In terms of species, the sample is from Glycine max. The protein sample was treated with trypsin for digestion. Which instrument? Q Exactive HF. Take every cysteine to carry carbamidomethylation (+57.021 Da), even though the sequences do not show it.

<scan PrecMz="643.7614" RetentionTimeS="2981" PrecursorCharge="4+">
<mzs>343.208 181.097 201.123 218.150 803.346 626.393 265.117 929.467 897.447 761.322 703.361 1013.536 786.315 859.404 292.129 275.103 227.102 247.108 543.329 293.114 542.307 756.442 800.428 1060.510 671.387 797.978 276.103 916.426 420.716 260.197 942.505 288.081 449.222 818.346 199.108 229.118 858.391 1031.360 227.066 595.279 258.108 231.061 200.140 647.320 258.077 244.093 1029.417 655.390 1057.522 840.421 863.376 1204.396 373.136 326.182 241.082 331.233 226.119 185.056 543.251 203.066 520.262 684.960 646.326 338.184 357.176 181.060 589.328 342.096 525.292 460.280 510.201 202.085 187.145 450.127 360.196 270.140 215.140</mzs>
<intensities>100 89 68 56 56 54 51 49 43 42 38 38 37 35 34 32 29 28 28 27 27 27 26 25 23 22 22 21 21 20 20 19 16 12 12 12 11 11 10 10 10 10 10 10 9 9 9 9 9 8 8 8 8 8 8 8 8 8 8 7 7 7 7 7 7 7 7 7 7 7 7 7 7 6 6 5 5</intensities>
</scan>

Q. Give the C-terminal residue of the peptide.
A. Residue: lysine (K).

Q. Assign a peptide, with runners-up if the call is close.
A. YQDDGDDKDSDEEYGHNEEIAK
Confidence in the match: 0.99

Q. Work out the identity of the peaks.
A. y2 +AK (218.150); y3 +I (331.233); y4 +E (460.280); y5 +E (589.328); y6 +N (703.361); y7 +H (840.421); y7++ (420.716); y8 +G (897.447); y8++ (449.222); y9 +Y (1060.510); y10++ +E (595.279); y14++ (818.346); b2 +YQ (292.129); y2-H2O (200.140); y2-NH3 (201.123); b2-NH3 (275.103); internal DDG (288.081); internal NEE (373.136)
Apparently also in the isolation window: DIQEEQTVPAR/2 at m/z 643.32, with b2 (229.118); y3 (343.208); b3 (357.176); y5 (543.329); y6 (671.387); y7 (800.428); y8 (929.467); y9 (1057.522)